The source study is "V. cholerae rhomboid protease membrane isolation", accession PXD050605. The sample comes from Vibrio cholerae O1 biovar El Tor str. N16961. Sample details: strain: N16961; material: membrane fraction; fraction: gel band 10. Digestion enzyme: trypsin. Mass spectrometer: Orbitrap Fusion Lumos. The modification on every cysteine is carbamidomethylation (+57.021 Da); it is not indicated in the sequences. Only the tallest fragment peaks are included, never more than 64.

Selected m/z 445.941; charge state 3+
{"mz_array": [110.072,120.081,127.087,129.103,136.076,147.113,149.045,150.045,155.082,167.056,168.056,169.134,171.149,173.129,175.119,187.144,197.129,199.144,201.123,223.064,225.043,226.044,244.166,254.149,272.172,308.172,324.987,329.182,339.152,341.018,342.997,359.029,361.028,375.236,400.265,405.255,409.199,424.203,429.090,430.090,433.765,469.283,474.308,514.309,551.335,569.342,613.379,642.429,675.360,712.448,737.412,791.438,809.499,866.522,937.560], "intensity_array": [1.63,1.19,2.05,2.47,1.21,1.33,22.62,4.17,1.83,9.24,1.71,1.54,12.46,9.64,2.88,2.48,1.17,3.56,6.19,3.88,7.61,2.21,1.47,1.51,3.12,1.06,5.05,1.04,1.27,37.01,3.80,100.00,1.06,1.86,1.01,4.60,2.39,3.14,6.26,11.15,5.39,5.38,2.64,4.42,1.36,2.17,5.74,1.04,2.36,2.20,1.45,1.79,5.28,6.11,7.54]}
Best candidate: VVSLAGPVVNKPR
Confidence: secure, 99%
Molecular formula: C60H106N18O16
Bond coverage: 10 of 12
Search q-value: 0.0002
Measured neutral mass: 1334.801 Da
Order not fixed by the main ion series: S3-L4
Peak annotations: [(171.149, "a2"), (175.119, "y1"), (199.144, "b2"), (254.149, "GPV internal"), (272.172, "y2"), (329.182, "SLAG internal"), (400.265, "y3"), (405.255, "y7 2+"), (433.765, "y8 2+"), (469.283, "y9 2+"), (514.309, "y4"), (569.342, "y11 2+"), (613.379, "y5"), (712.448, "y6"), (809.499, "y7"), (866.522, "y8"), (937.560, "y9")]